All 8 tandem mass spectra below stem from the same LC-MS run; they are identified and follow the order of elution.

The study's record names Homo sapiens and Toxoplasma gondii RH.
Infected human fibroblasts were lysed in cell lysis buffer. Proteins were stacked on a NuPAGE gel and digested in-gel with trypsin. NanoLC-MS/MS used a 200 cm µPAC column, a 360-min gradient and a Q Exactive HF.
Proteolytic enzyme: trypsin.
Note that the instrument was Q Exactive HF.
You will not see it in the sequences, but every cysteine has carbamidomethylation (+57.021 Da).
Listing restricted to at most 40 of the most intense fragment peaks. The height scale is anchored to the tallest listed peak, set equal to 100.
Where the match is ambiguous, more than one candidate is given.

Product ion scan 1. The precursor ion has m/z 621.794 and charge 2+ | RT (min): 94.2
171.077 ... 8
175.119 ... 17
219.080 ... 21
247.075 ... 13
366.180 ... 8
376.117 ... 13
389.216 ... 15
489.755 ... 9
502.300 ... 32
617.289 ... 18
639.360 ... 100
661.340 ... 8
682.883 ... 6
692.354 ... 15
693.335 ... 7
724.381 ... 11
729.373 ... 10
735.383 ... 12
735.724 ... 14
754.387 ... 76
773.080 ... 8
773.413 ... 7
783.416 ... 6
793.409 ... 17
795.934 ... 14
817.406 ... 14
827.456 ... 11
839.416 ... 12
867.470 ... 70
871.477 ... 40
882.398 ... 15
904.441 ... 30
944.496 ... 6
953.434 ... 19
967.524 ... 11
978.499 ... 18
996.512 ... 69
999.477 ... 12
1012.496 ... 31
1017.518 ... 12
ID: DMELDHLVDR
Match probability: 99%
Theoretical neutral mass: 1241.5710 Da | Explained intensity: 57% | Observed mass: 1241.573 Da
Ions assigned:
171.077 ... 8 <none>
175.119 ... 17 <y1>
219.080 ... 21 <a2>
247.075 ... 13 <b2>
366.180 ... 8 <int(LDH)>
376.117 ... 13 <b3>
389.216 ... 15 <y3>
489.755 ... 9 <y8-H2O 2+>
502.300 ... 32 <y4>
617.289 ... 18 <none>
639.360 ... 100 <y5>
661.340 ... 8 <none>
682.883 ... 6 <none>
692.354 ... 15 <none>
693.335 ... 7 <none>
724.381 ... 11 <none>
729.373 ... 10 <none>
735.383 ... 12 <none>
735.724 ... 14 <none>
754.387 ... 76 <y6>
773.080 ... 8 <none>
773.413 ... 7 <none>
783.416 ... 6 <none>
793.409 ... 17 <none>
795.934 ... 14 <none>
817.406 ... 14 <none>
827.456 ... 11 <none>
839.416 ... 12 <none>
867.470 ... 70 <y7>
871.477 ... 40 <none>
882.398 ... 15 <none>
904.441 ... 30 <none>
944.496 ... 6 <none>
953.434 ... 19 <b8>
967.524 ... 11 <none>
978.499 ... 18 <y8-H2O>
996.512 ... 69 <y8>
999.477 ... 12 <none>
1012.496 ... 31 <none>
1017.518 ... 12 <none>

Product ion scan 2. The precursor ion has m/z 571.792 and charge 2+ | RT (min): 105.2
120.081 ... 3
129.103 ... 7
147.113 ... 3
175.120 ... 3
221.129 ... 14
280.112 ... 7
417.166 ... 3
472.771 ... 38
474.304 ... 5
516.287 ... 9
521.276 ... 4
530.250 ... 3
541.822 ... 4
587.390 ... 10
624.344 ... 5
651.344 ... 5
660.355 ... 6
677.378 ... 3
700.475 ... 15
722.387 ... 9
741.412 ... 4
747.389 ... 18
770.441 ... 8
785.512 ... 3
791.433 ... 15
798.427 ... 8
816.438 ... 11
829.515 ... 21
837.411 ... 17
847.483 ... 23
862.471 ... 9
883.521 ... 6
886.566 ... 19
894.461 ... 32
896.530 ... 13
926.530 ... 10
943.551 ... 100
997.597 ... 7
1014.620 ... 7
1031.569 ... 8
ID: TFFSAEELAK
Match probability: 99%
Theoretical neutral mass: 1141.5655 Da | Explained intensity: 17% | Observed mass: 1141.569 Da
Ions assigned:
120.081 ... 3 <immonium F>
129.103 ... 7 <y1-H2O>
147.113 ... 3 <y1>
175.120 ... 3 <none>
221.129 ... 14 <a2>
280.112 ... 7 <none>
417.166 ... 3 <none>
472.771 ... 38 <none>
474.304 ... 5 <none>
516.287 ... 9 <none>
521.276 ... 4 <none>
530.250 ... 3 <none>
541.822 ... 4 <none>
587.390 ... 10 <none>
624.344 ... 5 <none>
651.344 ... 5 <none>
660.355 ... 6 <y6>
677.378 ... 3 <none>
700.475 ... 15 <none>
722.387 ... 9 <none>
741.412 ... 4 <none>
747.389 ... 18 <y7>
770.441 ... 8 <none>
785.512 ... 3 <none>
791.433 ... 15 <none>
798.427 ... 8 <none>
816.438 ... 11 <none>
829.515 ... 21 <none>
837.411 ... 17 <none>
847.483 ... 23 <none>
862.471 ... 9 <none>
883.521 ... 6 <none>
886.566 ... 19 <none>
894.461 ... 32 <y8>
896.530 ... 13 <none>
926.530 ... 10 <none>
943.551 ... 100 <none>
997.597 ... 7 <none>
1014.620 ... 7 <none>
1031.569 ... 8 <none>

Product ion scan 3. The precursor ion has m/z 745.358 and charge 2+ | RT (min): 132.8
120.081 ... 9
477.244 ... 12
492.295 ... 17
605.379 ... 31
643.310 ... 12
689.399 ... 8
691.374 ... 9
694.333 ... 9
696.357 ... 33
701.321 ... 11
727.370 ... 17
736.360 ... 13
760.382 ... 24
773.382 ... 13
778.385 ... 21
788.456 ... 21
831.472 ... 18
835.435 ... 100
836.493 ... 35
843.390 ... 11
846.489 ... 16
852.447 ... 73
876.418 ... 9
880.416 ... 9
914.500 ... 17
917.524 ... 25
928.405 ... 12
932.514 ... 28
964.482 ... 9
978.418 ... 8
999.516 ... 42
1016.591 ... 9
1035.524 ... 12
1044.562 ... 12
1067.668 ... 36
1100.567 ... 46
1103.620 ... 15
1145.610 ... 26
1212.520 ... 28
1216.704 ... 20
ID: QTCTFGVSDSFLK
Match probability: 90%
Theoretical neutral mass: 1488.6919 Da | Explained intensity: 42% | Observed mass: 1488.701 Da
Ions assigned:
120.081 ... 9 <immonium F>
477.244 ... 12 <none>
492.295 ... 17 <none>
605.379 ... 31 <none>
643.310 ... 12 <none>
689.399 ... 8 <none>
691.374 ... 9 <none>
694.333 ... 9 <none>
696.357 ... 33 <y6>
701.321 ... 11 <none>
727.370 ... 17 <none>
736.360 ... 13 <p-H2O 2+>
760.382 ... 24 <none>
773.382 ... 13 <none>
778.385 ... 21 <y7-NH3>
788.456 ... 21 <none>
831.472 ... 18 <none>
835.435 ... 100 <y8-NH3>
836.493 ... 35 <none>
843.390 ... 11 <none>
846.489 ... 16 <none>
852.447 ... 73 <y8>
876.418 ... 9 <none>
880.416 ... 9 <none>
914.500 ... 17 <none>
917.524 ... 25 <none>
928.405 ... 12 <none>
932.514 ... 28 <none>
964.482 ... 9 <none>
978.418 ... 8 <none>
999.516 ... 42 <y9>
1016.591 ... 9 <none>
1035.524 ... 12 <none>
1044.562 ... 12 <none>
1067.668 ... 36 <none>
1100.567 ... 46 <y10>
1103.620 ... 15 <none>
1145.610 ... 26 <none>
1212.520 ... 28 <b11-H2O>
1216.704 ... 20 <none>

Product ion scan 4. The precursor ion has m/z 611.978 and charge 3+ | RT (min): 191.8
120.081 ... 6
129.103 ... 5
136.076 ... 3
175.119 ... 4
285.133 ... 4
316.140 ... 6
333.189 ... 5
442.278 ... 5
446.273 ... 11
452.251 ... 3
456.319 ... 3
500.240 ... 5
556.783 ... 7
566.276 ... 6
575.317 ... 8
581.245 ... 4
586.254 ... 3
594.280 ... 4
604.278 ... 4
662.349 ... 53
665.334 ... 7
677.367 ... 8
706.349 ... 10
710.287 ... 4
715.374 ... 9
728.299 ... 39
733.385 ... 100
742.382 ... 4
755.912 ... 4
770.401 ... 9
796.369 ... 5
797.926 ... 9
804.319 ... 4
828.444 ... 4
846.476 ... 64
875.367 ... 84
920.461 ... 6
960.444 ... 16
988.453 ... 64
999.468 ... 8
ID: FHAGEADFLLASELASR
Match probability: 99%
Theoretical neutral mass: 1832.9057 Da | Explained intensity: 75% | Observed mass: 1832.912 Da
Ions assigned:
120.081 ... 6 <immonium F>
129.103 ... 5 <none>
136.076 ... 3 <none>
175.119 ... 4 <y1>
285.133 ... 4 <b2>
316.140 ... 6 <none>
333.189 ... 5 <y3>
442.278 ... 5 <none>
446.273 ... 11 <y4>
452.251 ... 3 <none>
456.319 ... 3 <none>
500.240 ... 5 <none>
556.783 ... 7 <none>
566.276 ... 6 <none>
575.317 ... 8 <y5>
581.245 ... 4 <none>
586.254 ... 3 <none>
594.280 ... 4 <none>
604.278 ... 4 <none>
662.349 ... 53 <y6>
665.334 ... 7 <none>
677.367 ... 8 <none>
706.349 ... 10 <none>
710.287 ... 4 <b7-H2O>
715.374 ... 9 <y7-H2O>
728.299 ... 39 <b7>
733.385 ... 100 <y7>
742.382 ... 4 <none>
755.912 ... 4 <none>
770.401 ... 9 <none>
796.369 ... 5 <none>
797.926 ... 9 <none>
804.319 ... 4 <none>
828.444 ... 4 <none>
846.476 ... 64 <y8>
875.367 ... 84 <b8>
920.461 ... 6 <none>
960.444 ... 16 <none>
988.453 ... 64 <b9>
999.468 ... 8 <none>

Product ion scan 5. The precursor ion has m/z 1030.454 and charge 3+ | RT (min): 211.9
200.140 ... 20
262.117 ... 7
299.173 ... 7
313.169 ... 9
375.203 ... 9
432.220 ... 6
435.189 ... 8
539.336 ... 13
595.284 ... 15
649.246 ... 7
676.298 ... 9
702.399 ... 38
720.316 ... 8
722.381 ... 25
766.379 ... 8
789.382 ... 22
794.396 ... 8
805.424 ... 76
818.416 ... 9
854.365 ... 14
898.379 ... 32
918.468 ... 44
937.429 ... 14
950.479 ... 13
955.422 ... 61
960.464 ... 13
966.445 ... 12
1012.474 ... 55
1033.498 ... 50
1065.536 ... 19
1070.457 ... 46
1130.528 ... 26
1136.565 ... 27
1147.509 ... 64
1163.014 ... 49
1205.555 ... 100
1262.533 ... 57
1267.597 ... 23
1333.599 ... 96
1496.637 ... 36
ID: NIFNFEWNDAEDTCKGDNNPLYQER
Match probability: 90%
Theoretical neutral mass: 3088.3257 Da | Explained intensity: 31% | Observed mass: 3088.340 Da
Ions assigned:
200.140 ... 20 <a2>
262.117 ... 7 <none>
299.173 ... 7 <none>
313.169 ... 9 <none>
375.203 ... 9 <b3>
432.220 ... 6 <y3>
435.189 ... 8 <none>
539.336 ... 13 <none>
595.284 ... 15 <y4>
649.246 ... 7 <none>
676.298 ... 9 <none>
702.399 ... 38 <none>
720.316 ... 8 <none>
722.381 ... 25 <none>
766.379 ... 8 <none>
789.382 ... 22 <none>
794.396 ... 8 <none>
805.424 ... 76 <y6>
818.416 ... 9 <none>
854.365 ... 14 <none>
898.379 ... 32 <none>
918.468 ... 44 <none>
937.429 ... 14 <none>
950.479 ... 13 <none>
955.422 ... 61 <y16 2+>
960.464 ... 13 <none>
966.445 ... 12 <none>
1012.474 ... 55 <none>
1033.498 ... 50 <y8>
1065.536 ... 19 <none>
1070.457 ... 46 <none>
1130.528 ... 26 <y9-H2O>
1136.565 ... 27 <none>
1147.509 ... 64 <none>
1163.014 ... 49 <none>
1205.555 ... 100 <y10>
1262.533 ... 57 <none>
1267.597 ... 23 <none>
1333.599 ... 96 <none>
1496.637 ... 36 <none>

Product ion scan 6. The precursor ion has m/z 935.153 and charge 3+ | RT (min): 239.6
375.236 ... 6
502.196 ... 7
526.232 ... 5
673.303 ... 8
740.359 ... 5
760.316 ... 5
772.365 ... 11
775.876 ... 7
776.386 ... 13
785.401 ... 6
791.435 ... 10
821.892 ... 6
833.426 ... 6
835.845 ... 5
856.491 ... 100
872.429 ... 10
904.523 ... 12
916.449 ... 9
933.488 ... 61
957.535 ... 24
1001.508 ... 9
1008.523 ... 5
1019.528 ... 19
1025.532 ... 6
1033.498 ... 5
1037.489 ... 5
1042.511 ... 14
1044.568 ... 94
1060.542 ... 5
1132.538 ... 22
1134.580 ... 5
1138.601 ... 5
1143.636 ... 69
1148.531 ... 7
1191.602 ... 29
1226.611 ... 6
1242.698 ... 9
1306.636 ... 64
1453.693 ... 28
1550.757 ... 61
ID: QVWEFLKEPAM[+15.9949]ADVVSTPGLVDSIR
Match probability: 90%
Theoretical neutral mass: 2802.4262 Da | Explained intensity: 55% | Observed mass: 2802.437 Da
Ions assigned:
375.236 ... 6 <y3>
502.196 ... 7 <int(PAM[+15.9949]AD)>
526.232 ... 5 <b4-NH3>
673.303 ... 8 <b5-NH3>
740.359 ... 5 <none>
760.316 ... 5 <none>
772.365 ... 11 <b13-H2O 2+>
775.876 ... 7 <none>
776.386 ... 13 <none>
785.401 ... 6 <b6-H2O>
791.435 ... 10 <none>
821.892 ... 6 <b14-H2O 2+>
833.426 ... 6 <none>
835.845 ... 5 <none>
856.491 ... 100 <y8>
872.429 ... 10 <none>
904.523 ... 12 <none>
916.449 ... 9 <none>
933.488 ... 61 <none>
957.535 ... 24 <y9>
1001.508 ... 9 <none>
1008.523 ... 5 <none>
1019.528 ... 19 <none>
1025.532 ... 6 <none>
1033.498 ... 5 <none>
1037.489 ... 5 <none>
1042.511 ... 14 <b19-H2O 2+>
1044.568 ... 94 <y10>
1060.542 ... 5 <b8>
1132.538 ... 22 <none>
1134.580 ... 5 <none>
1138.601 ... 5 <none>
1143.636 ... 69 <y11>
1148.531 ... 7 <none>
1191.602 ... 29 <none>
1226.611 ... 6 <none>
1242.698 ... 9 <y12>
1306.636 ... 64 <b24-NH3 2+>
1453.693 ... 28 <none>
1550.757 ... 61 <none>

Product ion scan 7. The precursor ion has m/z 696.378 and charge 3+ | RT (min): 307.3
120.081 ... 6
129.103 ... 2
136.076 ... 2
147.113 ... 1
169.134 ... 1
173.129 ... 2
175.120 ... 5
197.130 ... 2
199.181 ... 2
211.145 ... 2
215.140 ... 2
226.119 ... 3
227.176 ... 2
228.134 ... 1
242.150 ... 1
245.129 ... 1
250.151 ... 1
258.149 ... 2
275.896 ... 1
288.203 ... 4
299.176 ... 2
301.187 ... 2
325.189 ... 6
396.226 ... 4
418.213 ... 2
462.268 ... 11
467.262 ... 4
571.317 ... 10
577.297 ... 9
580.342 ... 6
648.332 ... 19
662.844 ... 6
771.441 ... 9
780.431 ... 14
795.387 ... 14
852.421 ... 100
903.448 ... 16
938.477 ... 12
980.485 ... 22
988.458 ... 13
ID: ITPQVAALAELQGFADTVSR
Match probability: 90%
Theoretical neutral mass: 2086.1059 Da | Explained intensity: 61% | Observed mass: 2086.112 Da
Ions assigned:
120.081 ... 6 <immonium F>
129.103 ... 2 <none>
136.076 ... 2 <none>
147.113 ... 1 <none>
169.134 ... 1 <none>
173.129 ... 2 <none>
175.120 ... 5 <y1>
197.130 ... 2 <b2-H2O>
199.181 ... 2 <none>
211.145 ... 2 <none>
215.140 ... 2 <b2>
226.119 ... 3 <int(PQ)>
227.176 ... 2 <none>
228.134 ... 1 <int(QV)>
242.150 ... 1 <int(LQ)>
245.129 ... 1 <y2-NH3>
250.151 ... 1 <none>
258.149 ... 2 <none>
275.896 ... 1 <none>
288.203 ... 4 <none>
299.176 ... 2 <none>
301.187 ... 2 <none>
325.189 ... 6 <int(PQV)>
396.226 ... 4 <int(PQVA)>
418.213 ... 2 <none>
462.268 ... 11 <y4>
467.262 ... 4 <int(PQVAA)>
571.317 ... 10 <none>
577.297 ... 9 <y5>
580.342 ... 6 <none>
648.332 ... 19 <y6>
662.844 ... 6 <none>
771.441 ... 9 <none>
780.431 ... 14 <none>
795.387 ... 14 <none>
852.421 ... 100 <y8>
903.448 ... 16 <none>
938.477 ... 12 <none>
980.485 ... 22 <y9>
988.458 ... 13 <none>

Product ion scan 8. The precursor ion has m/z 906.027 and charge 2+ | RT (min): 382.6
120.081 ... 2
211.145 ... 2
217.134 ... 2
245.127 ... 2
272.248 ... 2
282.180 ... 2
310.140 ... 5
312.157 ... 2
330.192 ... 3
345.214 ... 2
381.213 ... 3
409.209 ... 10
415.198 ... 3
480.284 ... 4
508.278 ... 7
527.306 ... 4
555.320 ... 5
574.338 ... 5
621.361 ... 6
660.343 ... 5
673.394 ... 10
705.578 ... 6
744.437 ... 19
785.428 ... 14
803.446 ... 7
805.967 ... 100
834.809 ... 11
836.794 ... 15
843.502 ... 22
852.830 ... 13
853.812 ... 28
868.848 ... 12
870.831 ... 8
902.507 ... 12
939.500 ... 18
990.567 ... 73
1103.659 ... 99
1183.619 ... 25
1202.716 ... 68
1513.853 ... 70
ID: LSPPDVVLFVAVASQLR
Match probability: 99%
Theoretical neutral mass: 1810.0353 Da | Explained intensity: 71% | Observed mass: 1810.039 Da
Ions assigned:
120.081 ... 2 <immonium F>
211.145 ... 2 <none>
217.134 ... 2 <none>
245.127 ... 2 <none>
272.248 ... 2 <none>
282.180 ... 2 <none>
310.140 ... 5 <int(PPD)>
312.157 ... 2 <int(PDV)>
330.192 ... 3 <none>
345.214 ... 2 <none>
381.213 ... 3 <none>
409.209 ... 10 <int(PPDV)>
415.198 ... 3 <none>
480.284 ... 4 <none>
508.278 ... 7 <int(PPDVV)>
527.306 ... 4 <none>
555.320 ... 5 <none>
574.338 ... 5 <y5>
621.361 ... 6 <int(PPDVVL)>
660.343 ... 5 <none>
673.394 ... 10 <y6>
705.578 ... 6 <none>
744.437 ... 19 <y7>
785.428 ... 14 <none>
803.446 ... 7 <none>
805.967 ... 100 <y15 2+>
834.809 ... 11 <none>
836.794 ... 15 <none>
843.502 ... 22 <y8>
852.830 ... 13 <none>
853.812 ... 28 <none>
868.848 ... 12 <none>
870.831 ... 8 <none>
902.507 ... 12 <none>
939.500 ... 18 <none>
990.567 ... 73 <y9>
1103.659 ... 99 <y10>
1183.619 ... 25 <none>
1202.716 ... 68 <y11>
1513.853 ... 70 <y14>